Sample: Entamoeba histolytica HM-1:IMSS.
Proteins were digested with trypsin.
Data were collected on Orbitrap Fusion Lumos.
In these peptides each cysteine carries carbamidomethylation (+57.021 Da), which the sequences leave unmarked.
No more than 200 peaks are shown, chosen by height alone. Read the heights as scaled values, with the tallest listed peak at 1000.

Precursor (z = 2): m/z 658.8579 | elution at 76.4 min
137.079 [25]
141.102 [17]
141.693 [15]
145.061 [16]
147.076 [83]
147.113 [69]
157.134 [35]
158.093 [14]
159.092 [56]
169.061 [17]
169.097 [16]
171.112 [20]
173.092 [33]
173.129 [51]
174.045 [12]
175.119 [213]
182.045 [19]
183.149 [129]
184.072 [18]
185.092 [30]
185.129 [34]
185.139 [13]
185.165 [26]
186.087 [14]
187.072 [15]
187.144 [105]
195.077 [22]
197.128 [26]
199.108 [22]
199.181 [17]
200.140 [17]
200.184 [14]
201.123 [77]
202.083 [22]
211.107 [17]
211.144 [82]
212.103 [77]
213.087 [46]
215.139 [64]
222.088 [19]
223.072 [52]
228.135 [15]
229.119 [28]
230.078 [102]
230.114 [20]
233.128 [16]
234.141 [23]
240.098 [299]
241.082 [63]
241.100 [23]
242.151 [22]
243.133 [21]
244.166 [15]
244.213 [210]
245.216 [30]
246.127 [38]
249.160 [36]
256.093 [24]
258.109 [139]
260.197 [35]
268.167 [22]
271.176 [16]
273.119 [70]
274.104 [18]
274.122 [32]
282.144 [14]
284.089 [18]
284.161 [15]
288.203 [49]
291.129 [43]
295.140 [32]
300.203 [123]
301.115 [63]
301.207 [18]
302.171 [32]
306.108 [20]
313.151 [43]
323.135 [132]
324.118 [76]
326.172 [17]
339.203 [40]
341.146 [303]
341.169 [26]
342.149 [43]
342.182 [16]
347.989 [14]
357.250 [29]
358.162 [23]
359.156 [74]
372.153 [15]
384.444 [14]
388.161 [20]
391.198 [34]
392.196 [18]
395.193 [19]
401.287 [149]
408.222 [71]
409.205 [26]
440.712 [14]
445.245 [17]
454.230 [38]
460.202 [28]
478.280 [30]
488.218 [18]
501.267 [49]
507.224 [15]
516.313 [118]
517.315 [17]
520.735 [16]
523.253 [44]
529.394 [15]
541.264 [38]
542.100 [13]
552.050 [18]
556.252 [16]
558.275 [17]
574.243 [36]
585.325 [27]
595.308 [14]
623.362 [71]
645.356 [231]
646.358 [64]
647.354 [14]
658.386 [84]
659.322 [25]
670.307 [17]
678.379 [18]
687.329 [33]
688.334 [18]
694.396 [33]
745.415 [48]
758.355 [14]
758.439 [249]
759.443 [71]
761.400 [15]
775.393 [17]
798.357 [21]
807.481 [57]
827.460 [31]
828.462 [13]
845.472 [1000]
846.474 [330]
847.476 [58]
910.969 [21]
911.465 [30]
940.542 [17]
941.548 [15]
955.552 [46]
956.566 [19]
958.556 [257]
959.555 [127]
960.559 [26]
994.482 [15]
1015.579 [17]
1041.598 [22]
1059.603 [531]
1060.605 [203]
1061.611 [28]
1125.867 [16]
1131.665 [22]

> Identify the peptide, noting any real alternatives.
#1 EQTLSLEDLIR: 99%

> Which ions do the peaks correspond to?
y1-NH3+ 158.093; internal LS-CO 173.129; y1+ 175.119; internal TL-CO 187.144; internal TL-H2O 197.128; internal LS 201.123; internal TL 215.139; internal DL 229.119; a2+ 230.114; b2-H2O+ 240.098; b2-NH3+ 241.082; b2-H2O+ isotope 241.100; internal LE 243.133; b2+ 258.109; y2-NH3+ 271.176; internal TLS-H2O 284.161; y2+ 288.203; internal TLS 302.171; b3-H2O+ 341.146; b3-H2O+ isotope 342.149; internal LED 358.162; b3+ 359.156; y3+ 401.287; b4-H2O+ 454.230; y4+ 516.313; y4+ isotope 517.315; b5-H2O+ 541.264; y10-H2O++ 585.325; y5+ 645.356; y5+ isotope 646.358; y6+ 758.439; y6+ isotope 759.443; y7-H2O+ 827.460; y7-H2O+ isotope 828.462; y7+ 845.472; y7+ isotope 846.474; y7+ 2nd isotope 847.476; y8-H2O+ 940.542; y8-H2O+ isotope 941.548; y8+ 958.556; y8+ isotope 959.555; y8+ 2nd isotope 960.559; y9-H2O+ 1041.598; y9+ 1059.603; y9+ isotope 1060.605; y9+ 2nd isotope 1061.611